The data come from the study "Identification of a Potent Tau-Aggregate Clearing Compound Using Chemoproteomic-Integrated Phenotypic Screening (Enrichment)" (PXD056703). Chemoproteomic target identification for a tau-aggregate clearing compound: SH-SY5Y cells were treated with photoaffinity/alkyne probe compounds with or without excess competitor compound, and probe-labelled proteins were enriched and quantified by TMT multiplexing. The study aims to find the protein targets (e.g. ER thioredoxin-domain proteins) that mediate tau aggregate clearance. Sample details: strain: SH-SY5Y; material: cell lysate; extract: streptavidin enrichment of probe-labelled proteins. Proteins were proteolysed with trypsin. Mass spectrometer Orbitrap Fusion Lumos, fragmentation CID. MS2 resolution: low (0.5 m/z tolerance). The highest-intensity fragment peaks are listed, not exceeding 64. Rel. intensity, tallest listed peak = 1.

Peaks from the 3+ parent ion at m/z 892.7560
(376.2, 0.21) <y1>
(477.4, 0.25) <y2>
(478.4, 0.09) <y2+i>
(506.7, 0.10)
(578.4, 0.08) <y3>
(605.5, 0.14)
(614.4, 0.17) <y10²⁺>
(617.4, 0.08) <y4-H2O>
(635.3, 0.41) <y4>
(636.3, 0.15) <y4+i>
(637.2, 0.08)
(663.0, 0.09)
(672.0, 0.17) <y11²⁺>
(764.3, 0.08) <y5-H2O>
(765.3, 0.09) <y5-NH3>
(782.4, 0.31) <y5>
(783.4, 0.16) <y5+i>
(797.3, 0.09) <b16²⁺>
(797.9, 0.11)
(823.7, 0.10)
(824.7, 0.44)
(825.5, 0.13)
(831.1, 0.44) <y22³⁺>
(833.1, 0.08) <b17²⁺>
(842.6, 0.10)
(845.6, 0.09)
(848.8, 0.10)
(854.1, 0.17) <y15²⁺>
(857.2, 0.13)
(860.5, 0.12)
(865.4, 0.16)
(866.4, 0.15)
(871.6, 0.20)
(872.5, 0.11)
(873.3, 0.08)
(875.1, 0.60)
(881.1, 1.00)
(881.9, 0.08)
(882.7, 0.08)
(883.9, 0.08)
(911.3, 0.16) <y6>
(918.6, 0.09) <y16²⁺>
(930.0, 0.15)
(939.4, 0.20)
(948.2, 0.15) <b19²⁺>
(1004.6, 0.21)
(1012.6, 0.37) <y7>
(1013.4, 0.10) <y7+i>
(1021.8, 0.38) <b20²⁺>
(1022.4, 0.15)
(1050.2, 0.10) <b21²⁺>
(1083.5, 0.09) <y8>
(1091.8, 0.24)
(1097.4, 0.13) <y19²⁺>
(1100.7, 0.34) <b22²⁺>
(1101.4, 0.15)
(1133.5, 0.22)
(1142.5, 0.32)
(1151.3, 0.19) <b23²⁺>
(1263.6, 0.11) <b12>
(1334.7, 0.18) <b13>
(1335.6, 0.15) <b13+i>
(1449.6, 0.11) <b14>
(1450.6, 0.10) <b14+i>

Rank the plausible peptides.
* DAPSLEEVEGHVADGSATEM[Oxidation]GTTK[TMT6plex] [high, 99%]

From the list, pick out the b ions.
b12, b13, b14, b16, b17, b19, b20, b21, b22 and b23.

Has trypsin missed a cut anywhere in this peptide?
No missed sites.